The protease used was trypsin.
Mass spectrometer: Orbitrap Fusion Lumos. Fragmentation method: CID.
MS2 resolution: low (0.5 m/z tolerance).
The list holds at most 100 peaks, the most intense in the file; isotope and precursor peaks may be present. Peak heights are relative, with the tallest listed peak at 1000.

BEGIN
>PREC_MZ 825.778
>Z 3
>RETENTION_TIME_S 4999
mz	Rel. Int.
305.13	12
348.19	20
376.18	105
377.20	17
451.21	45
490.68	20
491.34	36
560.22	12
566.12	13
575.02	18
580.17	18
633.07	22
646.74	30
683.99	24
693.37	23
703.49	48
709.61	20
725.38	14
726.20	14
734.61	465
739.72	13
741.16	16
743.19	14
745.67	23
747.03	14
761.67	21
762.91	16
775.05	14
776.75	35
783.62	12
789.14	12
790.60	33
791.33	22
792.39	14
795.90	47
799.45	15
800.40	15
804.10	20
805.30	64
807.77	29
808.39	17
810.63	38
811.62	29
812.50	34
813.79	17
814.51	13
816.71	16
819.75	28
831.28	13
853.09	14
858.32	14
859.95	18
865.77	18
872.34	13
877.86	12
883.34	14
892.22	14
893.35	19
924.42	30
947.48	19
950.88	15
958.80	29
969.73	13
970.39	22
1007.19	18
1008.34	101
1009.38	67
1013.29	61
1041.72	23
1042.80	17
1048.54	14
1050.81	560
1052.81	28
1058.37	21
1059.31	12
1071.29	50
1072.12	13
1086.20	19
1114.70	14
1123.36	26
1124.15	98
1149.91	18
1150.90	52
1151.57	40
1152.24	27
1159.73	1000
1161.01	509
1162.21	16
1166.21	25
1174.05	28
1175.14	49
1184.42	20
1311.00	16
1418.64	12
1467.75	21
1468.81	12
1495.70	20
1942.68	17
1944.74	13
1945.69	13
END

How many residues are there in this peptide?
16 amino acid residues.

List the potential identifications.
[TMTpro]-APSWFDTGLSEMRLEK[TMTpro], probability 0.99

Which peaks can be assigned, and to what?
y15²⁺ 1050.81; y10²⁺ 734.61; b1 376.18; b6 1008.34; b6 13C 1009.38; b15²⁺ 1013.29; y1 451.21; y13²⁺ 958.80; parent-H2O³⁺ 819.75; y3 693.37; y10 1467.75; b1 13C 377.20; y10 13C 1468.81

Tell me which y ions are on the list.
y1, y3, y10, y13 and y15.